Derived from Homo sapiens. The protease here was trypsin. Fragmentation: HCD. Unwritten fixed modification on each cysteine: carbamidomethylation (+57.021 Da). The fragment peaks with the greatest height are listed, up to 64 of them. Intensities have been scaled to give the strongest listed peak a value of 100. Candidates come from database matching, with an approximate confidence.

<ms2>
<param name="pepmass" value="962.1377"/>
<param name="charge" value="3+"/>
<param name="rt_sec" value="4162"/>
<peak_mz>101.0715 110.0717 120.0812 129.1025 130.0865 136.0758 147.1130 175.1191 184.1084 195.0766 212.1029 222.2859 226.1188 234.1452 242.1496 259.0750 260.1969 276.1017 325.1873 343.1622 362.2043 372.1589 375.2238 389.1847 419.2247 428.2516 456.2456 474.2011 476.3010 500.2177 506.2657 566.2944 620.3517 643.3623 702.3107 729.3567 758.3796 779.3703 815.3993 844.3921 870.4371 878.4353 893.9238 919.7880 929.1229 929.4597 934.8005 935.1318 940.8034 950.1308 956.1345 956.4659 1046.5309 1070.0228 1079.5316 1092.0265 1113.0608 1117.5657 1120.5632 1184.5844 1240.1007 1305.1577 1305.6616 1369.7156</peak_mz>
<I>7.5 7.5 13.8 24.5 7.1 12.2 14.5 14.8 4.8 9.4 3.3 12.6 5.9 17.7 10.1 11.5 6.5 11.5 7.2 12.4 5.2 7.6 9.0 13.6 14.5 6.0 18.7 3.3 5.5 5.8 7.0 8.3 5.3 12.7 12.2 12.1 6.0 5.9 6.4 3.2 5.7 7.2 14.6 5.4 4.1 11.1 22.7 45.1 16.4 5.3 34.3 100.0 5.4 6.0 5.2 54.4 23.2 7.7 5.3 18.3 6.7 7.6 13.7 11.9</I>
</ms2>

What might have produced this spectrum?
{"QM(ox)LQGKPLADTMRPDTLQDYFGQSK": "99%"}

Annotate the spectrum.
m/z 101.0715: a1
m/z 120.0812: imm F
m/z 129.1025: y1-18
m/z 130.0865: y1-17
m/z 136.0758: imm Y
m/z 147.1130: y1
m/z 212.1029: b2-64
m/z 234.1452: y2
m/z 242.1496: internal LQ
m/z 259.0750: b2-17
m/z 276.1017: b2
m/z 325.1873: b3-64
m/z 362.2043: y3
m/z 372.1589: b3-17
m/z 389.1847: b3
m/z 419.2247: y4
m/z 500.2177: b4-17
m/z 566.2944: y5
m/z 729.3567: y6
m/z 844.3921: y7
m/z 870.4371: y23^3+
m/z 893.9238: y15^2+
m/z 940.8034: precursor-64^3+
m/z 956.1345: precursor-18^3+
m/z 956.4659: precursor-17^3+
m/z 1070.0228: b19-17^2+
m/z 1092.0265: y19^2+
m/z 1184.5844: y21^2+
m/z 1240.1007: y22-17^2+
m/z 1305.1577: y23^2+
m/z 1305.6616: y23^2+ isotope